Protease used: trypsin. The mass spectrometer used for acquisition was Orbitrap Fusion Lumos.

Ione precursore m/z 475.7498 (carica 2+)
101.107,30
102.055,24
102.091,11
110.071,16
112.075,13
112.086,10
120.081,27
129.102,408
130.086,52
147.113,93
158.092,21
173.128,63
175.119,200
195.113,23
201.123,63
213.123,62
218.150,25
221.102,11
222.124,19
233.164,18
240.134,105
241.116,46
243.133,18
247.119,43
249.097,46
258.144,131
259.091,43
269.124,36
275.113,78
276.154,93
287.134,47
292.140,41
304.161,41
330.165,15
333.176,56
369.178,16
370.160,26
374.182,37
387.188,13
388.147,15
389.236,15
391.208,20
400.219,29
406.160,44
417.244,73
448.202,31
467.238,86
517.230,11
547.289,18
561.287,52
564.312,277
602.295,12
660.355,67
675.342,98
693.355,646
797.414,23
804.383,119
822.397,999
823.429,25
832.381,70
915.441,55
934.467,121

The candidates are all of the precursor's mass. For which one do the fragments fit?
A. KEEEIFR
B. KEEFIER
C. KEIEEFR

B, peptide KEEFIER. A count of matched b and y ions gives 6 for A, 8 for B and 4 for C.

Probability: 99%
Peaks accounted for: 101.107 a1, 102.055 Imm-E, 112.086 Imm-R-NH3, 120.081 Imm-F, 158.092 y1-NH3, 175.119 y1, 240.134 b2-H2O, 241.116 b2-NH3, 243.133 internal-IE, 258.144 b2, 259.091 internal-EE, 287.134 y2-NH3, 304.161 y2, 369.178 b3-H2O, 370.160 b3-NH3, 387.188 b3, 388.147 internal-EEF-H2O, 400.219 y3-NH3, 406.160 internal-EEF, 417.244 y3, 467.238 precursor-NH3++, 517.230 b4-NH3, 547.289 y4-NH3, 564.312 y4, 675.342 y5-H2O, 693.355 y5, 804.383 y6-H2O, 822.397 y6